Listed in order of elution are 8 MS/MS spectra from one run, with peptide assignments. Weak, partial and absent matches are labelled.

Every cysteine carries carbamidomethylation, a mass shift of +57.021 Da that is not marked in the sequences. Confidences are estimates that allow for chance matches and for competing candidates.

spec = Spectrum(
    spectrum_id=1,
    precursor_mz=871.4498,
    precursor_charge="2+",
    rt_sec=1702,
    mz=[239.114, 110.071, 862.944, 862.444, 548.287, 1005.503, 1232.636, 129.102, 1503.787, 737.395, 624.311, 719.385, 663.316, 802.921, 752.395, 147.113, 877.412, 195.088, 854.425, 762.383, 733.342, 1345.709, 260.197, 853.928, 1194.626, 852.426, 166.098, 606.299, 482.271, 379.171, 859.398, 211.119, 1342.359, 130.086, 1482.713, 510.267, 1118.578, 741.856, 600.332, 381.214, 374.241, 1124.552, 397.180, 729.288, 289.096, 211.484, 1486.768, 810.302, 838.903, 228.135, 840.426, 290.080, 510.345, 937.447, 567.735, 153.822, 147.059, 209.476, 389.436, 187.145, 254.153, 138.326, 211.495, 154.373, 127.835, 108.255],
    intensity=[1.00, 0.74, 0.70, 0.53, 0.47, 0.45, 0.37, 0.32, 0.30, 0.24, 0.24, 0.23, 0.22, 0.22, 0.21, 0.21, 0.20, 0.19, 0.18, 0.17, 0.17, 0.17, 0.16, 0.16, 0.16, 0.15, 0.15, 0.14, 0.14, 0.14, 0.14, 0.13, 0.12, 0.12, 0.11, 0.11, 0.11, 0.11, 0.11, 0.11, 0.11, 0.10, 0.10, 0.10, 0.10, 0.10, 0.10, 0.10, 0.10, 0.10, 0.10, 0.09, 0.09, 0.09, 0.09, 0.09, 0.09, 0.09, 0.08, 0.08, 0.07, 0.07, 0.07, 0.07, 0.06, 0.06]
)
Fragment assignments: no assignments
Top hit: unknown

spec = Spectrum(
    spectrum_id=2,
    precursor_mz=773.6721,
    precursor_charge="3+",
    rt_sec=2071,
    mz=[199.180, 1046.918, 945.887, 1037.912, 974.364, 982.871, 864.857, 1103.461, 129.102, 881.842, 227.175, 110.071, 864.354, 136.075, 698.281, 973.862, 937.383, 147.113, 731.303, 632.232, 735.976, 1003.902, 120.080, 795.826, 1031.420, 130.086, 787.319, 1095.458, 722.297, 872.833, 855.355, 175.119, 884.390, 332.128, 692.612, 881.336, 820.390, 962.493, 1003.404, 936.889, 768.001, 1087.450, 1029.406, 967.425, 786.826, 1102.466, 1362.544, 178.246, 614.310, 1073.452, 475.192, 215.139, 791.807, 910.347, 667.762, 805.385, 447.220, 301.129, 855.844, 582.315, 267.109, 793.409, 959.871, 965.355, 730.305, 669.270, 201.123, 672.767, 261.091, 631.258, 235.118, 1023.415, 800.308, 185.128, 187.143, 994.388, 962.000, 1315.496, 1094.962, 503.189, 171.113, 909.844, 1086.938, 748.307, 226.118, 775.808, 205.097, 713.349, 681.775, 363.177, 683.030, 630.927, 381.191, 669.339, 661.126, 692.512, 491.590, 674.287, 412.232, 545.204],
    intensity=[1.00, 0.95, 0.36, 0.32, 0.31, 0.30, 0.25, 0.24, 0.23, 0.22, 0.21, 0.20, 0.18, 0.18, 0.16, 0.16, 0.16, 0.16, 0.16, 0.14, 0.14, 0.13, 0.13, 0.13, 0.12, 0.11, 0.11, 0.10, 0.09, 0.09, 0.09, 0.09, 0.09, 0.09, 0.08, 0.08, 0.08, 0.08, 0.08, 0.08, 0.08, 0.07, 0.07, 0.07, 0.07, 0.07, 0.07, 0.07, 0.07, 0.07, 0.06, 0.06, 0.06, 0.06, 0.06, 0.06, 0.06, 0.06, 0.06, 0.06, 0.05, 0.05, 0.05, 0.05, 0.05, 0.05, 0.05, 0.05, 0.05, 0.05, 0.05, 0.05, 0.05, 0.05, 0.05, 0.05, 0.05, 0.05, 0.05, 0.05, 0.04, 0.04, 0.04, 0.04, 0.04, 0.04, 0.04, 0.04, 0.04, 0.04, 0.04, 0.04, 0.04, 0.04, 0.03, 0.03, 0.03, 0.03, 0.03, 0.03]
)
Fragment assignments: no assignments
Top hit: no reliable match

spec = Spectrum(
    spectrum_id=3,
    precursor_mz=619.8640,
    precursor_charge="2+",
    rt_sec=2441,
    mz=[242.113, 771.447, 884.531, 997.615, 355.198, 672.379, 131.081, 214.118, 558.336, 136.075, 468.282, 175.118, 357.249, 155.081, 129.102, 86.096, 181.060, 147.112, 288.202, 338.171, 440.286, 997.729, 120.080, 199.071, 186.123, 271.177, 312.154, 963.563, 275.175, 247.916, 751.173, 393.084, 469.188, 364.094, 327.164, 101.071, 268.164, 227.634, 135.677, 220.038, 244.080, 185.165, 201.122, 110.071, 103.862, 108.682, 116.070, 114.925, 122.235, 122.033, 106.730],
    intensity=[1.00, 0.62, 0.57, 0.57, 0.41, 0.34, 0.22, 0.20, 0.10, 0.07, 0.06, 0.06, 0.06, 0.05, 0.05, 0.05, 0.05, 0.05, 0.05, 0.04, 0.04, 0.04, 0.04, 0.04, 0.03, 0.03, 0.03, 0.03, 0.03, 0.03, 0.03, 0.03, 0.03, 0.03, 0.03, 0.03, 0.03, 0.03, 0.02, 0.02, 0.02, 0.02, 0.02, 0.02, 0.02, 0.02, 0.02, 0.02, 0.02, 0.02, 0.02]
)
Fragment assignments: 242.113: b2 | 771.447: y7 | 884.531: y8 | 997.615: y9 | 355.198: b3 | 672.379: y6 | 214.118: a2 | 558.336: y5 | 468.282: b4 | 175.118: y1 | 86.096: imm L/I | 288.202: y2 | 338.171: b3-17 | 440.286: a4 | 271.177: y2-17 | 101.071: imm Q
Top hit: (+26)-SQLIVNGNVIR 0.80

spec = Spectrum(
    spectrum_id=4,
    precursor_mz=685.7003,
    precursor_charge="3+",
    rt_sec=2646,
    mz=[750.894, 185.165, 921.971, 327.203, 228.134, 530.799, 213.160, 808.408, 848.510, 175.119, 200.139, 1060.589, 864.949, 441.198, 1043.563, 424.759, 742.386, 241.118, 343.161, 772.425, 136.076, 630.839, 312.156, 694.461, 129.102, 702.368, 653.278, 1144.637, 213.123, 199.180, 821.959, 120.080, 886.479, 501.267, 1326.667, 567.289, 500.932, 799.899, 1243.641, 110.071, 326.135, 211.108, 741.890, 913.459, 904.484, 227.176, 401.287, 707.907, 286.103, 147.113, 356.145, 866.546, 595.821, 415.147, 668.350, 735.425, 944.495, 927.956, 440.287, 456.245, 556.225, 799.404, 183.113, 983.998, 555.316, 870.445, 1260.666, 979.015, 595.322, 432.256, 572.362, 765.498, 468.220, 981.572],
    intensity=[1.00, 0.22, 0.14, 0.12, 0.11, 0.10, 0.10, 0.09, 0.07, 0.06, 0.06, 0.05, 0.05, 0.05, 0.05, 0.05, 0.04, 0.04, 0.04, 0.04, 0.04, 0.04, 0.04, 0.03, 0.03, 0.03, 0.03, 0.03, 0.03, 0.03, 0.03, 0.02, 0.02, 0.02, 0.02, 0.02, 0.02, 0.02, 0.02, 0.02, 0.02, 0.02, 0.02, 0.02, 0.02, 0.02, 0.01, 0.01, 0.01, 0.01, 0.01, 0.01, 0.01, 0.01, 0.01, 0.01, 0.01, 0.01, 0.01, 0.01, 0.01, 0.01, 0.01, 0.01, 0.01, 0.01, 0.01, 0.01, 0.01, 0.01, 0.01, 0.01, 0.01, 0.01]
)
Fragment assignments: 750.894: y13^2+ | 185.165: a2 | 921.971: y16^2+ | 327.203: b3 | 228.134: IN internal | 530.799: y9^2+ | 213.160: b2 | 808.408: y14^2+ | 848.510: y7 | 175.119: y1 | 200.139: IN-28 internal | 1060.589: y9 | 864.949: y15^2+ | 441.198: PE(me)AE internal | 1043.563: y9-17 | 424.759: y7^2+ | 742.386: y13-17^2+ | 241.118: PE(me) internal | 343.161: NLD internal | 136.076: imm Y | 630.839: y11^2+ | 312.156: PE(me)A internal | 702.368: y12^2+ | 653.278: PE(me)AEPD internal | 213.123: PE(me)-28 internal | 799.899: y14-17^2+ | 1243.641: y11-17 | 741.890: y13-18^2+ | 913.459: y16-17^2+ | 356.145: DPE(me) internal | 595.821: y10^2+ iso1 | 735.425: y6 | 440.287: b4 | 456.245: INLD internal | 799.404: y14-18^2+ | 555.316: b5 | 1260.666: y11 | 595.322: y10^2+ | 572.362: y5
Top hit: VINLDPE(me)AEPDIYGAIRR 0.90

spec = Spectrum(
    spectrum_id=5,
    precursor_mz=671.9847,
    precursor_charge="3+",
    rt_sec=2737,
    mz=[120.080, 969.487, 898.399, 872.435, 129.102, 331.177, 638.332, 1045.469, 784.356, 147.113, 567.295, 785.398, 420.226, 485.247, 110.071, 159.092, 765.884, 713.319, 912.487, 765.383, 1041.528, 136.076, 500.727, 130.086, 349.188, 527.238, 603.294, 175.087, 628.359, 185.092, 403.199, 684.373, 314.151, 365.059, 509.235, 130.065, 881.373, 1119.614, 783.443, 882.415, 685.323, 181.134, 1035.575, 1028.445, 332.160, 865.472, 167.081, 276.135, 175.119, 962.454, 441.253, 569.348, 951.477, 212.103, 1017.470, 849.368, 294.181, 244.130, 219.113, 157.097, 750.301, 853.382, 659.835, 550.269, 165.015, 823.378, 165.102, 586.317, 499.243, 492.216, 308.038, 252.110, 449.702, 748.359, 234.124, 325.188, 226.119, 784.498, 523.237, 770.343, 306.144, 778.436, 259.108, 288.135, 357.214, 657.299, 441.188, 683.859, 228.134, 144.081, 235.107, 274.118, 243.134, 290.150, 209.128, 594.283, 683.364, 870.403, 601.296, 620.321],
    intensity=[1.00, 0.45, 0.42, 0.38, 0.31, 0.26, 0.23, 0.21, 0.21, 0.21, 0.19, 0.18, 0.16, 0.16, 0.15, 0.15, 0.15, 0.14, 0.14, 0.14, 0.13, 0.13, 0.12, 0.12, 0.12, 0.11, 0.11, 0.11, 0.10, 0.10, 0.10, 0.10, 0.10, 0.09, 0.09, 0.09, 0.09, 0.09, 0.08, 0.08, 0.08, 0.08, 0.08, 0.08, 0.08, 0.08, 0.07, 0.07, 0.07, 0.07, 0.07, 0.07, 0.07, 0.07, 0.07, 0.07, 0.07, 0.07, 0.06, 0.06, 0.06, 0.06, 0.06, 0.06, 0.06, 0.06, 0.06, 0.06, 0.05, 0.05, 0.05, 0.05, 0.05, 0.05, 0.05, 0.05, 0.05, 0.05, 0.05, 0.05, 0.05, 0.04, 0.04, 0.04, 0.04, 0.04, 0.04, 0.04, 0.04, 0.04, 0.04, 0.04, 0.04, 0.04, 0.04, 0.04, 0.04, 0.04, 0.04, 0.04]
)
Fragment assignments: 120.080: imm F | 969.487: y8 | 898.399: b7 | 872.435: y7 | 129.102: y1-18 | 331.177: y2-18 | 638.332: y5 | 1045.469: b8 | 784.356: b6 | 147.113: y1 | 567.295: y4 | 785.398: y6 | 420.226: y3 | 485.247: y8^2+ | 110.071: imm H | 159.092: imm W | 713.319: b5 | 130.086: y1-17 | 349.188: y2 | 527.238: b4 | 185.092: PS internal | 403.199: y3-17 | 881.373: b7-17 | 685.323: a5 | 1028.445: b8-17 | 332.160: y2-17 | 167.081: PS-18 internal | 276.135: b2 | 951.477: y8-18 | 1017.470: a8 | 219.113: FA internal | 157.097: PS-28 internal | 550.269: y4-17 | 499.243: a4 | 252.110: NH internal | 449.702: b7^2+ | 523.237: b8^2+ | 306.144: SFA internal | 259.108: b2-17 | 288.135: SFA-18 internal | 441.188: b7-17^2+ | 235.107: SF internal | 274.118: AW(ox) internal | 290.150: AFA internal | 870.403: a7
Top hit: FQNHWANFPSFAFAW(ox)K 0.90

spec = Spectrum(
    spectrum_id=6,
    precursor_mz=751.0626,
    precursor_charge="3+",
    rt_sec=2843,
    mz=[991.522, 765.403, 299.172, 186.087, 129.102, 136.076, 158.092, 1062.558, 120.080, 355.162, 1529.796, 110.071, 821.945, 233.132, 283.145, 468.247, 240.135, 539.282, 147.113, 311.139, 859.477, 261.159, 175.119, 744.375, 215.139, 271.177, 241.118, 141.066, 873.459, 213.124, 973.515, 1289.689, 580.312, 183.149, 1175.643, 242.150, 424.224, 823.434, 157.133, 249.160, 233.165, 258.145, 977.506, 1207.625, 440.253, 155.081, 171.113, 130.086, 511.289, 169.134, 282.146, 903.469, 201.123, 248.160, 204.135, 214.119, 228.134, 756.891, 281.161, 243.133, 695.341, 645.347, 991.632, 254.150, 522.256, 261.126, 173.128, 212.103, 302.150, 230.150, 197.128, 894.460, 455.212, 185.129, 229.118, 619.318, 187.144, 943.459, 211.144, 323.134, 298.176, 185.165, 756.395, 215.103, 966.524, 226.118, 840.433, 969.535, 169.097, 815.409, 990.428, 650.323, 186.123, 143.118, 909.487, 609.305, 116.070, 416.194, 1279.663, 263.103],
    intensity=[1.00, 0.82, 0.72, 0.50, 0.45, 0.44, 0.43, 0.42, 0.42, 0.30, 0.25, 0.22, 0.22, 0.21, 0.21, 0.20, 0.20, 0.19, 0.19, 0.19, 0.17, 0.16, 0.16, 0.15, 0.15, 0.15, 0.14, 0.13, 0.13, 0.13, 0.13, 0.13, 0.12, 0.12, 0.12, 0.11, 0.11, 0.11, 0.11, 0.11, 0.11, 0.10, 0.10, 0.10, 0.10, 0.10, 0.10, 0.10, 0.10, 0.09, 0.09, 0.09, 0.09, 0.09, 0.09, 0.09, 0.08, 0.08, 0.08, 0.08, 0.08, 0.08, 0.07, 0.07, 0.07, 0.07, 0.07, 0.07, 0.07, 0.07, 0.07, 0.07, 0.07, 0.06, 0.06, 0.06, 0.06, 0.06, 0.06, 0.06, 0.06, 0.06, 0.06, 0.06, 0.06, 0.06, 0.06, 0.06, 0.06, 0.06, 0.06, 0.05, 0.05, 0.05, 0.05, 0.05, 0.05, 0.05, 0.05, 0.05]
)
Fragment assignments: 991.522: y9 | 765.403: y14^2+ | 299.172: b3 | 186.087: b2 | 129.102: y1-18 | 136.076: imm Y | 158.092: a2 | 1062.558: y10 | 120.080: imm F | 355.162: PE(me)N internal | 1529.796: y14 | 821.945: y15^2+ | 283.145: FY-28 internal | 468.247: LPE(me)N internal | 240.135: APA internal | 539.282: PE(me)NLA internal | 147.113: y1 | 311.139: FY internal | 261.159: LF internal | 271.177: a3 | 241.118: PE(me) internal | 213.124: PE(me)-28 internal | 973.515: y9-18 | 1289.689: y12 | 580.312: y5 | 183.149: LP-28 internal | 1175.643: y11 | 424.224: LFY internal | 823.434: y7 | 157.133: AL-28 internal | 233.165: LF-28 internal | 130.086: y1-17 | 282.146: b3-17 | 903.469: y16^2+ | 248.160: y2 | 228.134: NL internal | 756.891: y14-17^2+ | 281.161: b3-18 | 695.341: y6 | 645.347: y12^2+ | 230.150: y2-18 | 894.460: y8 | 185.129: AL internal | 211.144: LP internal | 756.395: y14-18^2+ | 169.097: AP internal | 609.305: b5 | 116.070: y2-17^2+
Top hit: NALFYLPE(me)NLAPAKDNFATK 0.90

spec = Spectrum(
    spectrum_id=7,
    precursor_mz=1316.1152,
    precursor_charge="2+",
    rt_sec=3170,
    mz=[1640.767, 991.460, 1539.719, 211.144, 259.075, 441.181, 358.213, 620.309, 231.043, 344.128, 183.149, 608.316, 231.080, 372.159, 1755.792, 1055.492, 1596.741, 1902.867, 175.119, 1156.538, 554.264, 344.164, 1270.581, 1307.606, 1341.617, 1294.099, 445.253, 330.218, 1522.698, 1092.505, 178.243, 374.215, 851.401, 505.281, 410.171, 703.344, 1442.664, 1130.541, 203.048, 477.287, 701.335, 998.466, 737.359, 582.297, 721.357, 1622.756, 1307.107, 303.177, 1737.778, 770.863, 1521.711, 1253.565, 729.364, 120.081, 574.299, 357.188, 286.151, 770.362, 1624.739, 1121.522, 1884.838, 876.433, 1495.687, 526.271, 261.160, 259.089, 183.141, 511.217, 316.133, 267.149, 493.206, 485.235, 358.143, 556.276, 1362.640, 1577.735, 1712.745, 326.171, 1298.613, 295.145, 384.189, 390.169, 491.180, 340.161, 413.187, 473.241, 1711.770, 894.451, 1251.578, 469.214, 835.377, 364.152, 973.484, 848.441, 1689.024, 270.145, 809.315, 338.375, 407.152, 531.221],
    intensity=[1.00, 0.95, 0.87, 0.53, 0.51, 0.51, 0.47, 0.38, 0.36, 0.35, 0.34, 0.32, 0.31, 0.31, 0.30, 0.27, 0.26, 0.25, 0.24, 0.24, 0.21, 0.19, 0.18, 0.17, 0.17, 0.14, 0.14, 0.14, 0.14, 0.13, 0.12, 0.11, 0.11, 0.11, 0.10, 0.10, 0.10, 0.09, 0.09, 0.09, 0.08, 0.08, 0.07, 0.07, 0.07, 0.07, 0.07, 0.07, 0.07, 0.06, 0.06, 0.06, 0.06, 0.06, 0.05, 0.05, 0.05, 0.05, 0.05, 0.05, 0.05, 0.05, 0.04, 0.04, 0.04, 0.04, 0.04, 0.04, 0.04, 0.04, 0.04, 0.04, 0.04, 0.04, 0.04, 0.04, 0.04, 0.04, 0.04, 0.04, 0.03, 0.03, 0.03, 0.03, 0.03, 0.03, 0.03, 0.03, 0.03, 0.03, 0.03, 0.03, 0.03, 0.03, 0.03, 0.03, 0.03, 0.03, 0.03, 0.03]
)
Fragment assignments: 1640.767: y15 | 991.460: b8 | 1539.719: y14 | 211.144: IP internal | 259.075: b2 | 358.213: PLF internal | 620.309: PLFFD internal | 183.149: IP-28 internal | 608.316: y5 | 231.080: a2 | 372.159: b3 | 1755.792: y16 | 1055.492: y9 | 1902.867: y17 | 175.119: y1 | 1156.538: y10 | 344.164: a3 | 1270.581: y11 | 1307.606: parent-17^2+ | 1341.617: y12 | 445.253: y4 | 1522.698: y14-17 | 1092.505: b9 | 374.215: y3 | 851.401: y7 | 505.281: PLFF internal | 410.171: FFD internal | 1442.664: y13 | 1130.541: y20^2+ | 998.466: y8 | 737.359: y6 | 582.297: b5 | 721.357: PLFFDT internal | 1622.756: y15-18 | 1307.107: parent-18^2+ | 303.177: y2 | 1737.778: y16-18 | 770.863: y14^2+ iso1 | 1521.711: y14-18 | 1253.565: y11-17 | 729.364: b6 | 120.081: imm F | 357.188: y3-17 | 286.151: y2-17 | 770.362: y14^2+ | 1121.522: y20-18^2+ | 1884.838: y17-18 | 876.433: b7 | 261.160: LF internal | 511.217: FFDT internal | 267.149: FF-28 internal | 485.235: PTANT internal | 295.145: FF internal | 384.189: PTAN internal | 469.214: b4 | 364.152: FDT internal | 848.441: a7 | 270.145: PTA internal
Top hit: M(ox)E(-h2o)IPLFFDTPTANTGFNEYAAQR 0.90

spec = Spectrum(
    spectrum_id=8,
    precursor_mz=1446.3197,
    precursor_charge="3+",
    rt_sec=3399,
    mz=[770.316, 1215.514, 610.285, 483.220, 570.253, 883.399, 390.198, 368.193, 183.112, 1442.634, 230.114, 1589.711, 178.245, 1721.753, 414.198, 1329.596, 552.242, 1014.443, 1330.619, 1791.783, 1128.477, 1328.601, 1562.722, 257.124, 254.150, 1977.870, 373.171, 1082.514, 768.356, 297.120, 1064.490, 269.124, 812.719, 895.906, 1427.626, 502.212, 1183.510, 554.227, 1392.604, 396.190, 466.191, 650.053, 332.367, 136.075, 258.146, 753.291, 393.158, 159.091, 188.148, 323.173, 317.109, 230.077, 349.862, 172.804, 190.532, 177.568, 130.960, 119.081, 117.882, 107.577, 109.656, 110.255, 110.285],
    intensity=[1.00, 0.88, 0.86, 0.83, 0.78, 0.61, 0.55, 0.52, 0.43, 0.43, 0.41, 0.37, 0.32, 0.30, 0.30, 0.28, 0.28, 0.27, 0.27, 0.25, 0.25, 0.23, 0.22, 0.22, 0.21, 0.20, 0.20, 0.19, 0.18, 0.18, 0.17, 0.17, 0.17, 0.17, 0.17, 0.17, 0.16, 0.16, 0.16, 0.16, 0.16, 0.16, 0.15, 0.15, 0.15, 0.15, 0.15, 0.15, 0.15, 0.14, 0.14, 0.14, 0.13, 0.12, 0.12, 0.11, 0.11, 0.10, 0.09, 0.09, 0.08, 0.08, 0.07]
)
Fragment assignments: no assignments
Top hit: no peptide assigned

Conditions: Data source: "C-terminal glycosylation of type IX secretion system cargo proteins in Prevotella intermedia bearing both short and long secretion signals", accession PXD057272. The sample was prepared from Prevotella intermedia ATCC 25611 = DSM 20706. Sample conditions: strain: ATCC 25611; medium: brain-heart infusion and tryptic soy broth with hemin, vitamin K and cysteine; time: 24 h growth. Digested with trypsin. The peptides were measured on Orbitrap Fusion Lumos.